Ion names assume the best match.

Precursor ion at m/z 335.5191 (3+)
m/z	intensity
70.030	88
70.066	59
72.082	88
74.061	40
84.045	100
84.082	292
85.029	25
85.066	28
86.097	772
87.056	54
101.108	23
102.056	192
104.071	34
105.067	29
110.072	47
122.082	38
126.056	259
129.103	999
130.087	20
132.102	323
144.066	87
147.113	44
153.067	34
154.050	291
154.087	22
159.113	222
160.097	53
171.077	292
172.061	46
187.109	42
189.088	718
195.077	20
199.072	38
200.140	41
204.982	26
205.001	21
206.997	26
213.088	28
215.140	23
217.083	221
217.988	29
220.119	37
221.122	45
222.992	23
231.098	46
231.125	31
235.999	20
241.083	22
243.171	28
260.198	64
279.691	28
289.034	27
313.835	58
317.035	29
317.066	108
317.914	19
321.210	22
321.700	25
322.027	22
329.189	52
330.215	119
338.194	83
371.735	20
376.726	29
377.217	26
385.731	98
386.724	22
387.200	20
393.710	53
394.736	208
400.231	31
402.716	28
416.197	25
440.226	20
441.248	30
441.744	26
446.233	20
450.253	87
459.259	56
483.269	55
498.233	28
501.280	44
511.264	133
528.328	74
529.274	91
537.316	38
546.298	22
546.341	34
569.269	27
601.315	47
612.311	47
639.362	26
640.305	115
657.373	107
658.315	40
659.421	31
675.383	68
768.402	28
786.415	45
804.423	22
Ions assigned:
* 132.10 = y1
* 260.20 = y2
* 279.69 = y5^2
* 659.42 = y6
* 330.22 = y6^2
* 394.74 = y7^2
* 459.26 = y8^2
* 217.08 = b2
* 243.17 = y2-NH3
* 321.21 = y6-H2O^2
* 321.70 = y6-NH3^2
* 385.73 = y7-H2O^2
* 450.25 = y8-H2O^2
* 199.07 = b2-H2O
* 189.09 = a2
* 387.20 = int(ETR)
* 400.23 = int(TRAA)
* 74.06 = immonium T
* 84.05 = immonium E-H2O
* 84.08 = immonium K-NH3
* 86.10 = immonium L/I
* 101.11 = immonium K
* 102.06 = immonium E
Leading candidate: SEETRAAKL
Confidence in the match: 0.99
Close rivals: none in contention
Chemical formula: C41H73N13O16; Precursor mass error: +5.6 ppm; Matched intensity: 41%; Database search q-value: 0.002; Species: Homo sapiens; Order not fixed by the main ion series: R5-A7

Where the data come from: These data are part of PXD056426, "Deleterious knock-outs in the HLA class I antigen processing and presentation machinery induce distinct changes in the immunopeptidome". This one is from Homo sapiens. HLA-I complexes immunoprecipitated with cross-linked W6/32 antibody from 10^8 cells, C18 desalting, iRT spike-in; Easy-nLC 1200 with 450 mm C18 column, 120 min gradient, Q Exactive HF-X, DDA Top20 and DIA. Experimental condition: strain: HAP1; material: cultured cells; extract: HLA class I immunopeptides (W6/32 immunoprecipitation). No enzymatic digestion preceded the measurement of these peptides. The method of fragmentation was HCD.